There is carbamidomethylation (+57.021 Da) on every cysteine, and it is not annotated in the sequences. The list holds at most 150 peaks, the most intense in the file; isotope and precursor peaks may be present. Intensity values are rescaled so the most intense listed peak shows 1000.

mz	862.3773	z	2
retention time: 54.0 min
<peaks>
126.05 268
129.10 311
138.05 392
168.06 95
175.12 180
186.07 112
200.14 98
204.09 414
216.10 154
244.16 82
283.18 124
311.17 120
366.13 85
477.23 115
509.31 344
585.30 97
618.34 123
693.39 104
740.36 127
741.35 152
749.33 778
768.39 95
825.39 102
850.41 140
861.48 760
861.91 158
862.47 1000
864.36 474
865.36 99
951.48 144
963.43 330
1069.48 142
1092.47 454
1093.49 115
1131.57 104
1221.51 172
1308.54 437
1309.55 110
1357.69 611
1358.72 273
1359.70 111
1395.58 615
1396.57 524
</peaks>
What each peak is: {"175.12": "y1", "477.23": "y4", "749.33": "y7", "864.36": "y8", "963.43": "y9", "1092.47": "y10", "1221.51": "y11", "1308.54": "y12", "1395.58": "y13", "216.10": "b3", "311.17": "b4-H2O", "865.36": "y8 iso1", "1309.55": "y12 iso1"}
Potential peptides:
1) AGSISSEEVDGSQGNMR (prob. 99%)
PTMs: none
Calculated monoisotopic mass: 1722.7479 Da
Precursor mass error: -4.5 ppm
Residues the ladder does not order: A1-S3, G11-Q13, G14-M16

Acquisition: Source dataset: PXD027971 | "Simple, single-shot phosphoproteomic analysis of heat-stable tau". Organisms in this study: Macaca mulatta and Rattus norvegicus. Sample conditions: material: dorsolateral prefrontal cortex; time: 19.5 years of age; age group: aged, low tau phosphorylation; extract: heat-stable fraction, total lysate (unenriched). Proteolysis was carried out with trypsin. Instrument used: Q Exactive.